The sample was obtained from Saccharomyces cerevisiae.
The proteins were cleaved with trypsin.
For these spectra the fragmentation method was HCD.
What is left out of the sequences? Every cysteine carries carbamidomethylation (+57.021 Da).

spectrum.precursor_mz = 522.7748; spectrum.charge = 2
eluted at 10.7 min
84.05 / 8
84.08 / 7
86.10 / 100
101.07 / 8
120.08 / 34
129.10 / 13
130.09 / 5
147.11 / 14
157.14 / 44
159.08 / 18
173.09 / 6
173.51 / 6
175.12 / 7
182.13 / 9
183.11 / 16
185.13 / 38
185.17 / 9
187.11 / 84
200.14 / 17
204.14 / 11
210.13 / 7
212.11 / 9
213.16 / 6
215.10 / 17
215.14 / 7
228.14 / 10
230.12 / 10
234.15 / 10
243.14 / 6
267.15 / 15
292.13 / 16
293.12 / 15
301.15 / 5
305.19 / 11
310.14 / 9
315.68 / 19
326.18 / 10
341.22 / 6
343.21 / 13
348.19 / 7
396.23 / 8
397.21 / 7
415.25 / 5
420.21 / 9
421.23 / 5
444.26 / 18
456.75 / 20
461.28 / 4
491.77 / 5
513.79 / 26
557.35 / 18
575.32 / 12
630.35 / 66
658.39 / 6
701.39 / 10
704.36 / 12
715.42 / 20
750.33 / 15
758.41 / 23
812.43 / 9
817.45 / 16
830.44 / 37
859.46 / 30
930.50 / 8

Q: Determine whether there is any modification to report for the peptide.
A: Nope.

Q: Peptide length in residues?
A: Its length is 10 residues.

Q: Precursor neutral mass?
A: It comes to 1043.535 Da, via (m/z − 1.00728) × 2.

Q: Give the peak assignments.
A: y1 (175.12) | y3 (343.21) | y4 (444.26) | y5 (557.35) | y6 (658.39) | y7 (715.42) | y8 (830.44) | b2 (215.10) | y8-H2O (812.43) | y9-NH3++ (456.75) | a2 (187.11) | imm. L/I (86.10)

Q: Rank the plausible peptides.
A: DVDGTLTPAR
Reliability: 99%

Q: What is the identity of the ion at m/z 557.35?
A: The ion at m/z 557.35 is y5, corresponding to the last 5 residues (LTPAR), charge 1+.

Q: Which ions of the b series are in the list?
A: b2.

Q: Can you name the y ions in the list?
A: y1, y3, y4, y5, y6, y7 and y8.